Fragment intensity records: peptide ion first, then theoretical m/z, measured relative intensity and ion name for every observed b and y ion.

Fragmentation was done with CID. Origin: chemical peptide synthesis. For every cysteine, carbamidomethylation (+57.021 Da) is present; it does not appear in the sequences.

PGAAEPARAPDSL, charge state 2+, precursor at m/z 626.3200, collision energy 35
226.1186 9.0 [b3+]
297.1557 8.0 [b4+]
413.7245 3.0 [y8++]
426.1983 30.0 [b5+]
431.2137 5.0 [y4+]
459.7432 1.0 [b10++]
502.2508 4.0 [y5+]
517.2567 29.0 [b11++]
523.2511 1.0 [b6+]
560.7727 10.0 [b12++]
594.2882 3.0 [b7+]
658.3519 4.0 [y6+]
729.3890 2.0 [y7+]
750.3893 6.0 [b8+]
821.4265 10.0 [b9+]
826.4418 100.0 [y8+]
955.4843 17.0 [y9+]
1026.5215 8.0 [y10+]
1033.5061 2.0 [b11+]
1097.5586 4.0 [y11+]
1154.5801 3.0 [y12+]

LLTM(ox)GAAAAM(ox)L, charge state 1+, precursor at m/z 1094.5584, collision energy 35
421.2115 2.0 [y4+]
475.2585 1.0 [b4+]
492.2487 6.0 [y5+]
532.2800 2.0 [b5+]
563.2858 3.0 [y6+]
603.3171 14.0 [b6+]
620.3073 16.0 [y7+]
674.3542 27.0 [b7+]
745.3913 52.0 [b8+]
767.3427 16.0 [y8+]
816.4284 73.0 [b9+]
868.3903 48.0 [y9+]
963.4638 100.0 [b10+]
981.4744 4.0 [y10+]

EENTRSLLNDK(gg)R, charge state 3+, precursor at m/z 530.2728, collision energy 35
175.1190 6.0 [y1+]
209.1321 9.0 [y2++]
259.0925 3.0 [b2+]
266.6455 3.0 [y3++]
315.6457 8.0 [b5++]
323.6670 33.0 [y4++]
359.1617 1.0 [b6++]
373.1354 3.0 [b3+]
380.2090 38.0 [y5++]
415.7038 6.0 [b7++]
417.2568 35.0 [y2+]
436.7511 5.0 [y6++]
472.2458 11.0 [b8++]
474.1831 8.0 [b4+]
480.2671 7.0 [y7++]
532.2838 6.0 [y3+]
558.3176 11.0 [y8++]
586.7808 6.0 [b10++]
608.8415 9.0 [y9++]
630.2842 7.0 [b5+]
646.3267 100.0 [y4+]
665.8629 24.0 [y10++]
707.8497 7.0 [b11++]
717.3162 4.0 [b6+]
730.3842 10.0 [y11++]
759.4108 30.0 [y5+]
830.4003 5.0 [b7+]
943.4843 2.0 [b8+]
959.5269 1.0 [y7+]

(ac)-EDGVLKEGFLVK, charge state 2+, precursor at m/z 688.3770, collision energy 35
246.1812 6.0 [y2+]
287.0874 13.0 [b2+]
344.1089 41.0 [b3+]
359.2653 4.0 [y3+]
410.7500 2.0 [y7++]
443.1772 33.0 [b4+]
467.2920 7.0 [y8++]
506.3337 3.0 [y4+]
516.8262 11.0 [y9++]
545.3370 97.0 [y10++]
556.2613 6.0 [b5+]
563.3552 23.0 [y5+]
602.8505 100.0 [y11++]
692.3978 6.0 [y6+]
813.3989 9.0 [b7+]
820.4927 48.0 [y7+]
870.4203 4.0 [b8+]
933.5768 67.0 [y8+]
1017.4888 8.0 [b9+]
1032.6451 4.0 [y9+]
1089.6666 2.0 [y10+]
1130.5729 5.0 [b10+]
1204.6936 3.0 [y11+]
1229.6412 5.0 [b11+]

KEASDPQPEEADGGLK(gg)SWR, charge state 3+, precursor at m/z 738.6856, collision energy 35
258.1448 4.0 [b2+]
266.1241 1.0 [b5++]
329.1819 5.0 [b3+]
345.6877 8.0 [y4++]
361.1983 10.0 [y2+]
378.6798 1.0 [b7++]
402.2298 7.0 [y5++]
416.2140 3.0 [b4+]
427.2061 6.0 [b8++]
430.7405 9.0 [y6++]
448.2303 37.0 [y3+]
459.2512 17.0 [y7++]
491.7274 3.0 [b9++]
516.7647 11.0 [y8++]
531.2409 37.0 [b5+]
552.2833 10.0 [y9++]
556.2487 12.0 [b10++]
591.7673 25.0 [b11++]
616.8046 13.0 [y10++]
628.2937 12.0 [b6+]
649.2808 13.0 [b12++]
677.7915 11.0 [b13++]
681.3259 29.0 [y11++]
690.3682 36.0 [y4+]
706.3022 31.0 [b14++]
729.8522 100.0 [y12++]
756.3522 53.0 [b7+]
762.8442 16.0 [b15++]
793.8815 3.0 [y13++]
803.4523 11.0 [y5+]
842.4079 70.0 [y14++]
853.4050 6.0 [b8+]
860.4737 15.0 [y6+]
883.9132 17.0 [b16++]
899.9214 6.0 [y15++]
917.4952 16.0 [y7+]
927.4292 12.0 [b17++]
943.4374 7.0 [y16++]
978.9559 10.0 [y17++]
982.4476 10.0 [b9+]
1020.4689 14.0 [b18++]
1032.5221 29.0 [y8+]
1043.4773 16.0 [y18++]
1103.5592 18.0 [y9+]
1111.4902 6.0 [b10+]
1182.5273 10.0 [b11+]
1232.6018 5.0 [y10+]
1297.5543 7.0 [b12+]
1411.5972 1.0 [b14+]
1458.6971 6.0 [y12+]
1524.6813 1.0 [b15+]

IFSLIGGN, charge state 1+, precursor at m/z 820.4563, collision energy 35
247.1037 3.0 [y3+]
261.1598 5.0 [b2+]
348.1918 16.0 [b3+]
360.1878 25.0 [y4+]
461.2758 54.0 [b4+]
473.2718 28.0 [y5+]
560.3038 46.0 [y6+]
574.3599 100.0 [b5+]
631.3813 49.0 [b6+]
688.4028 66.0 [b7+]
707.3723 15.0 [y7+]

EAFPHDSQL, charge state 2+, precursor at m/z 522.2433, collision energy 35
201.0870 21.2 [b2+]
260.1605 9.1 [y2+]
347.1925 9.1 [y3+]
348.1554 21.2 [b3+]
349.1506 9.1 [b6++]
392.6667 15.1 [b7++]
422.2034 60.6 [y7++]
445.2082 3.0 [b4+]
456.6960 93.9 [b8++]
457.7220 42.4 [y8++]
462.2195 6.1 [y4+]
582.2671 9.1 [b5+]
599.2784 9.1 [y5+]
696.3311 100.0 [y6+]
697.2940 33.3 [b6+]
784.3260 12.1 [b7+]
843.3995 36.4 [y7+]
912.3846 21.2 [b8+]
914.4366 6.1 [y8+]

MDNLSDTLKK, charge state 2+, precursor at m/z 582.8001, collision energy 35
247.0747 65.0 [b2+]
361.1176 6.0 [b3+]
402.7449 6.0 [y7++]
459.7664 100.0 [y8++]
489.3395 2.0 [y4+]
509.7473 2.0 [b9++]
517.2798 37.0 [y9++]
561.2337 10.0 [b5+]
604.3665 13.0 [y5+]
691.3985 1.0 [y6+]
777.3083 4.0 [b7+]
804.4825 3.0 [y7+]
918.5255 86.0 [y8+]
1018.4874 37.0 [b9+]
1033.5524 33.0 [y9+]

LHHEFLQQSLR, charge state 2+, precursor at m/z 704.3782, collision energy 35
251.1503 25.0 [b2+]
375.2350 4.0 [y3+]
388.2092 7.0 [b3+]
389.2057 1.0 [b6++]
503.2936 6.0 [y4+]
517.2518 7.0 [b4+]
579.3067 100.0 [y9++]
631.3522 10.0 [y5+]
647.8362 20.0 [y10++]
664.3202 5.0 [b5+]
744.4363 10.0 [y6+]
777.4042 7.0 [b6+]
891.5047 27.0 [y7+]
905.4628 5.0 [b7+]
1020.5472 29.0 [y8+]
1033.5214 4.0 [b8+]
1120.5535 1.0 [b9+]
1157.6062 62.0 [y9+]
1233.6375 2.0 [b10+]

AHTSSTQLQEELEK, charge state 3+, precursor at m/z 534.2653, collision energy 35
209.1033 2.0 [b2+]
242.6112 6.0 [b5++]
276.1554 8.0 [y2+]
293.1350 4.0 [b6++]
310.1510 2.0 [b3+]
357.1643 21.0 [b7++]
388.1953 24.0 [y6++]
389.2395 10.0 [y3+]
397.1830 1.0 [b4+]
413.7063 61.0 [b8++]
444.7373 64.0 [y7++]
477.7356 37.0 [b9++]
484.2150 4.0 [b5+]
508.7666 16.0 [y8++]
518.2820 19.0 [y4+]
542.2569 6.0 [b10++]
559.2904 2.0 [y9++]
585.2627 14.0 [b6+]
602.8064 3.0 [y10++]
606.7782 19.0 [b11++]
646.3224 2.0 [y11++]
647.3246 76.0 [y5+]
663.3203 12.0 [b12++]
696.8463 5.0 [y12++]
713.3213 78.0 [b7+]
727.8416 69.0 [b13++]
775.3832 100.0 [y6+]
826.4053 16.0 [b8+]
888.4673 45.0 [y7+]
954.4639 2.0 [b9+]
1016.5259 2.0 [y8+]

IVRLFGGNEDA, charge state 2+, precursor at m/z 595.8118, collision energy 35
205.0819 6.0 [y2+]
213.1598 4.0 [b2+]
315.2103 1.0 [b5++]
334.1245 4.0 [y3+]
369.2609 19.0 [b3+]
429.2532 5.0 [b8++]
448.1674 4.0 [y4+]
482.3449 16.0 [b4+]
489.7356 2.0 [y9++]
493.7745 24.0 [b9++]
505.1889 7.0 [y5+]
539.2698 6.0 [y10++]
551.2880 100.0 [b10++]
562.2103 25.0 [y6+]
629.4133 53.0 [b5+]
686.4348 16.0 [b6+]
709.2787 12.0 [y7+]
743.4563 9.0 [b7+]
822.3629 17.0 [y8+]
857.4992 20.0 [b8+]
978.4639 20.0 [y9+]
986.5418 25.0 [b9+]
1077.5323 1.0 [y10+]

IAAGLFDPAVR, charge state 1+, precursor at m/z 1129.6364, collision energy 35
442.2773 100.0 [y4+]
688.3665 2.0 [b7+]
856.4564 2.0 [b9+]
874.4781 2.0 [y8+]
945.5153 2.0 [y9+]
955.5247 5.0 [b10+]

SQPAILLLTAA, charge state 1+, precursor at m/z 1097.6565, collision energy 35
610.3559 2.6 [b6+]
723.4399 10.3 [b7+]
836.5240 41.0 [b8+]
882.5659 7.7 [y9+]
937.5717 53.9 [b9+]
1008.6088 100.0 [b10+]
1010.6245 2.6 [y10+]

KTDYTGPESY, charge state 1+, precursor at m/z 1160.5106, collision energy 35
345.1768 1.0 [b3+]
495.2086 26.0 [y4+]
508.2402 10.0 [b4+]
552.2300 27.0 [y5+]
609.2878 34.0 [b5+]
653.2777 36.0 [y6+]
666.3093 34.0 [b6+]
763.3621 8.0 [b7+]
816.3410 55.0 [y7+]
892.4047 94.0 [b8+]
931.3680 6.0 [y8+]
979.4367 100.0 [b9+]
1032.4156 12.0 [y9+]